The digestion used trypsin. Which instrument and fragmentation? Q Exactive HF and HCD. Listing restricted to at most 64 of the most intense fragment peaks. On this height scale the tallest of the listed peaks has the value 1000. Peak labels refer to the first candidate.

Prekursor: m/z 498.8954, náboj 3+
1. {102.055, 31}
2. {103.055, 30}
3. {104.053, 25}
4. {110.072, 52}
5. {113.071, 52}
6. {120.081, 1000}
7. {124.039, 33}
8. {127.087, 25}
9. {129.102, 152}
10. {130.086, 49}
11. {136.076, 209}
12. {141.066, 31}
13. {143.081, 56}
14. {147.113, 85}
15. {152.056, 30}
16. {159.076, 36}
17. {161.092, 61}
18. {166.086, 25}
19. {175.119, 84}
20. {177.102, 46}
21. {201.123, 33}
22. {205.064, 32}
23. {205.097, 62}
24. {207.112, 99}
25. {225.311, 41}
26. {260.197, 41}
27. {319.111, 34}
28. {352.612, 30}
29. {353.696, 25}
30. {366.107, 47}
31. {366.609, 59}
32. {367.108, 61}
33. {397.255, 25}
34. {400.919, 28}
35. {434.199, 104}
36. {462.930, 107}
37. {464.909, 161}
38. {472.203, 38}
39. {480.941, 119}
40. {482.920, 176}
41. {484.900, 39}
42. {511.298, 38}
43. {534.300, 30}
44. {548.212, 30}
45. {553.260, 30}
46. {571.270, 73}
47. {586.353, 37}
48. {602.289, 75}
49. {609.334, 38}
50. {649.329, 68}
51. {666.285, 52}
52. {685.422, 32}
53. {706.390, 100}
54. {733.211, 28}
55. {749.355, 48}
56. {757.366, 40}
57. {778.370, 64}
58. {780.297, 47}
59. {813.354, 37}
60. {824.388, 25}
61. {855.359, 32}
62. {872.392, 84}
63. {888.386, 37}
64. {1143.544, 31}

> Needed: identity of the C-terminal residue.
Lysine, i.e. K.

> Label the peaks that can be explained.
m/z 147.113: y1
m/z 260.197: y2
m/z 397.255: y3
m/z 511.298: y4
m/z 757.366: y6
m/z 872.392: y7
m/z 1143.544: y10
m/z 205.097: b2
m/z 129.102: y1-H2O
m/z 130.086: y1-NH3
m/z 855.359: y7-NH3
m/z 177.102: a2
m/z 104.053: immonium M
m/z 110.072: immonium H
m/z 120.081: immonium F

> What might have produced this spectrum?
#1 FGM(+15.99)GTLDDMNHLK [confident]

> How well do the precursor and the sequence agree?
The calculated m/z comes out at 498.8954, for an error of +0.1 ppm.

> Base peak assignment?
m/z 120.081 is identified as immonium F, representing the immonium ion of phenylalanine.